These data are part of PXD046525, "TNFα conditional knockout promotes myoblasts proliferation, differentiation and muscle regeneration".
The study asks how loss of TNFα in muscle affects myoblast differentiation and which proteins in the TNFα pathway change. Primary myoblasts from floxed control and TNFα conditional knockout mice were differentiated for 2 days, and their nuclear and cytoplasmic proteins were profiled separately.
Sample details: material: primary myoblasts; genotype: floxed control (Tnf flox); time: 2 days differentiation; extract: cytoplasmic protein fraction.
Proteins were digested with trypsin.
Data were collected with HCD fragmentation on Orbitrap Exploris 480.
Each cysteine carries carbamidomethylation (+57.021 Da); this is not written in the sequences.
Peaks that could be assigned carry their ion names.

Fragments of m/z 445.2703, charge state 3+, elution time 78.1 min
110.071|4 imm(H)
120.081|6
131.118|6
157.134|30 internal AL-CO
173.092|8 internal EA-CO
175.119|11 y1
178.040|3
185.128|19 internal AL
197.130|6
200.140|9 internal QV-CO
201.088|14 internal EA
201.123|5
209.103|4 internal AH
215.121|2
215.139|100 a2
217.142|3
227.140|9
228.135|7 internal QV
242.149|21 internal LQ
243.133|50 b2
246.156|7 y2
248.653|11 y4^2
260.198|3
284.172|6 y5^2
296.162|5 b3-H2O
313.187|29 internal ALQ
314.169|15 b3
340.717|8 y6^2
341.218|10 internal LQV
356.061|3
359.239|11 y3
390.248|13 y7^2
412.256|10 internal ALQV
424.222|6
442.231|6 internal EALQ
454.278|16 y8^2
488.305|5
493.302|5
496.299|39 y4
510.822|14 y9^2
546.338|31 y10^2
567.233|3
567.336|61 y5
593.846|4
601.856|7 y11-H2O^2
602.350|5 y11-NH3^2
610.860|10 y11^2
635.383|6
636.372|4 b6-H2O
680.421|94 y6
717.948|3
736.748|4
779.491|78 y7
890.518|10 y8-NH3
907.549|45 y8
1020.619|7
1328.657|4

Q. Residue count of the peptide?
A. It contains 12 residues.

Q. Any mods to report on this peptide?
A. No, none.

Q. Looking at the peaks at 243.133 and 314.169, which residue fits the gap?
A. Observed 71.036, residue mass 71.037, matched to alanine (A).

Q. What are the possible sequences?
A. LEALQVLAHLAR
Assignment confidence: secure, 99%

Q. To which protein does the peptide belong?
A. HEAT repeat-containing protein 6 (Heatr6, Q6P1G0), residues 692 to 703.

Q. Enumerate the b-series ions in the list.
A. b2 and b3.

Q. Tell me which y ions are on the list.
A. y1, y2, y3, y4, y5, y6, y7, y8, y9, y10 and y11.

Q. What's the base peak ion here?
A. m/z 215.139 = a2; the first 2 residues (LE), charge 1+, minus CO.